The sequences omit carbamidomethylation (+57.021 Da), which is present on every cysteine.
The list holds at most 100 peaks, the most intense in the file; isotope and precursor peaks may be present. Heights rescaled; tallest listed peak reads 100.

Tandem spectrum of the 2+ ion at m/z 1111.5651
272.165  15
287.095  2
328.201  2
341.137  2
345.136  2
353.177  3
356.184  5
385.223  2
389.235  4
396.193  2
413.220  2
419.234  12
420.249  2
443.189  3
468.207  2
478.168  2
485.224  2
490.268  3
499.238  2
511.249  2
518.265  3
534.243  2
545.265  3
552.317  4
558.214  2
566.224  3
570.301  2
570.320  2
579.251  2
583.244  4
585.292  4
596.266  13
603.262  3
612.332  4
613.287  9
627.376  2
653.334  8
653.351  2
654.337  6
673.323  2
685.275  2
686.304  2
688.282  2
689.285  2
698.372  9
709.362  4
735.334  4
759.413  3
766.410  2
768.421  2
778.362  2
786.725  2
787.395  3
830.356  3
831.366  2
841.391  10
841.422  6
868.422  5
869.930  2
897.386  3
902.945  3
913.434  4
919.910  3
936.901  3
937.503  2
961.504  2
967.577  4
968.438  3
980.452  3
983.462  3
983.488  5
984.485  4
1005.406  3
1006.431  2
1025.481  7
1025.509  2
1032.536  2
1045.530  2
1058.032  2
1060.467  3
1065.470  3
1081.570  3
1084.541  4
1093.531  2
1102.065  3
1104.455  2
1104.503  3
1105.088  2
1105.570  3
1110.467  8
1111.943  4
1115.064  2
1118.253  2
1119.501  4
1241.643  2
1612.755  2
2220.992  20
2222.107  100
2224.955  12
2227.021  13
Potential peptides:
- AANVEGAIDAATIDGSLYAFPR [highly likely]
Formula: C98H152N26O33; Theoretical neutral mass: 2221.1015 Da; Precursor error: +6.4 ppm; Matched intensity: 23%; Bond coverage: 12 of 21; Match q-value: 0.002; Neutral mass: 2221.116 Da; Stretches of unproven order: A1-V4, G6-A7, I8-D9, D14-S16, P21-R22
Marked peaks: 272.165 y(2), 356.184 b(4), 419.234 y(3), 468.207 b(5)-NH3, 485.224 b(5), 490.268 y(4), 585.292 a(7), 596.266 b(7)-NH3, 613.287 b(7), 653.334 y(5), 654.337 y(5) isotope, 709.362 b(8)-NH3, 766.410 y(6), 841.391 b(9), 983.488 b(11), 984.485 b(11) isotope, 1025.509 y(9), 1084.541 b(12)

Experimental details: Proteolysis: trypsin.